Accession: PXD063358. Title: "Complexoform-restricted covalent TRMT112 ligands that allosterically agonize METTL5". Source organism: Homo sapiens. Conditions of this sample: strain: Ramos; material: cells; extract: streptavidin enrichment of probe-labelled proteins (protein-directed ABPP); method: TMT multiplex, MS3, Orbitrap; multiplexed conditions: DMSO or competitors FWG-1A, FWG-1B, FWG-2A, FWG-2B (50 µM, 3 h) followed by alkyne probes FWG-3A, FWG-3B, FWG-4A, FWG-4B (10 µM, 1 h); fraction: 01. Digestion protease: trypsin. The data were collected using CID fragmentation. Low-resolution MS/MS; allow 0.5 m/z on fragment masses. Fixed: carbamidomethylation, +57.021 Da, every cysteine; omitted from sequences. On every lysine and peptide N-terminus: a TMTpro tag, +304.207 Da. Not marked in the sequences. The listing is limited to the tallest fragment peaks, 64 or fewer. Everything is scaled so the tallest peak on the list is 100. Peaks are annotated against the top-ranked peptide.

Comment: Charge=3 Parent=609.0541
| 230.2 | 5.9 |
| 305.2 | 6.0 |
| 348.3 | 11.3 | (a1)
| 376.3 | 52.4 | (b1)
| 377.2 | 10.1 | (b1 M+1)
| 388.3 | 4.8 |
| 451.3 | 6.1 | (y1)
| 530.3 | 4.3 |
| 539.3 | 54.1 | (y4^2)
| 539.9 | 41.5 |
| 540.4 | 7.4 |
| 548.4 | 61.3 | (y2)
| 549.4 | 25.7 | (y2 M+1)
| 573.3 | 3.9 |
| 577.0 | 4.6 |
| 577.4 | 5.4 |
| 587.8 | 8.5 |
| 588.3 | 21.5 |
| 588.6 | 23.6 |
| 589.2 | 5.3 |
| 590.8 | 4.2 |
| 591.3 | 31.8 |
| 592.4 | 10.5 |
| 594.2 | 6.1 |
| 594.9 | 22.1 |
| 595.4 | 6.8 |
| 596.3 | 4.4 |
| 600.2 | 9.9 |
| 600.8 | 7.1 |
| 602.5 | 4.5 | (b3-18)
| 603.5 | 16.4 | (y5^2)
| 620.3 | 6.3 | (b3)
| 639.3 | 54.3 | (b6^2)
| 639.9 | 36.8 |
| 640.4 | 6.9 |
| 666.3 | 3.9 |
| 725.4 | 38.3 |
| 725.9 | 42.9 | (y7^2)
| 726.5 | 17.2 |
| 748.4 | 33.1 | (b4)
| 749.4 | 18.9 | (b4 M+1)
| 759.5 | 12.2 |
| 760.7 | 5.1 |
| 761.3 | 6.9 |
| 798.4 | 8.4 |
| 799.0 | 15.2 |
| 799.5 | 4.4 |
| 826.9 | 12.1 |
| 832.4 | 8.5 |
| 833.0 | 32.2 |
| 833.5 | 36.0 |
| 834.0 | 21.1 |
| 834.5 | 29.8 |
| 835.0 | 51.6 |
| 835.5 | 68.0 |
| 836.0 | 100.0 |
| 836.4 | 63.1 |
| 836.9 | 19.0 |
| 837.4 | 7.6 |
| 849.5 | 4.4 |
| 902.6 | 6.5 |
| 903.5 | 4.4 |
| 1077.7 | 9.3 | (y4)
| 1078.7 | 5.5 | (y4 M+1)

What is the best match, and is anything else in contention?
APFQPKPK
Match confidence: 95%